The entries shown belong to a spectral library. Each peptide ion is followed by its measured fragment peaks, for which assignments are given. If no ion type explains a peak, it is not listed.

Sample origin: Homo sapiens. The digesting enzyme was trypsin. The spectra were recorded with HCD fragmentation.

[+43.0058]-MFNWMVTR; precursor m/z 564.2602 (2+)
120.081 8 immonium F
147.059 14 a1
159.092 4 immonium W
175.119 18 y1
201.123 3 int(VT)
259.140 8 y2-NH3
262.119 2 int(FN)
273.135 5 int(NW-CO)
276.167 10 y2
294.127 100 a2
301.130 10 int(NW)
318.127 3 int(WM)
322.122 15 b2
358.208 3 y3-NH3
375.235 14 y3
432.170 7 int(NWM)
436.165 11 b3
448.198 3 int(FNW)
489.249 2 y4-NH3
506.275 27 y4
675.330 2 y5-NH3
692.355 29 y5
789.372 10 y6-NH3
806.398 66 y6
936.442 5 y7-NH3
953.466 26 y7
Probability: 0.99